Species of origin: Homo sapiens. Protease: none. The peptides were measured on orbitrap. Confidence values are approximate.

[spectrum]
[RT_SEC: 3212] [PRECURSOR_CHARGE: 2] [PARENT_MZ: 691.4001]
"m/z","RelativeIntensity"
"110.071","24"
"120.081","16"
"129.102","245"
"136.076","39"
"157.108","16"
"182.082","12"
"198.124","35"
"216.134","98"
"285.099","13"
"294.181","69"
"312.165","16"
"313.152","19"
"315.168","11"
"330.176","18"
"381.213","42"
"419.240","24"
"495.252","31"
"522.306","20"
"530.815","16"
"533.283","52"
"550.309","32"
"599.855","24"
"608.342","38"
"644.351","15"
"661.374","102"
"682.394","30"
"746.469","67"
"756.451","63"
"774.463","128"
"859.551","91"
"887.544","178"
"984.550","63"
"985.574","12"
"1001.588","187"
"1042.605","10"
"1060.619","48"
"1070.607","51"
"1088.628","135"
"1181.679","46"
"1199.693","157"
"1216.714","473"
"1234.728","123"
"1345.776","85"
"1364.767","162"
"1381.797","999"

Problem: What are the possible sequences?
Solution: RYVNKILNSKF
Match probability: 0.99

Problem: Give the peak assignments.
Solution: [(294.181, "y2"), (381.213, "y3"), (495.252, "y4"), (608.342, "y5"), (419.240, "b3"), (533.283, "b4"), (661.374, "b5"), (774.463, "b6"), (887.544, "b7"), (1001.588, "b8"), (1088.628, "b9"), (1216.714, "b10"), (644.351, "b5-17"), (756.451, "b6-18"), (1070.607, "b9-18"), (1199.693, "b10-17"), (599.855, "b10-18^2"), (746.469, "a6"), (859.551, "a7"), (1060.619, "a9"), (682.394, "precursor-18^2"), (1381.797, "precursor"), (198.124, "int. SK-18"), (216.134, "int. SK"), (312.165, "int. NSK-18"), (315.168, "int. LNS"), (330.176, "int. NSK"), (120.081, "imm F"), (136.076, "imm Y")]

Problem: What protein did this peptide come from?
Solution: N-acetylglucosamine-1-phosphotransferase subunits alpha/beta (GNPTAB, Q3T906), residues 936 to 946.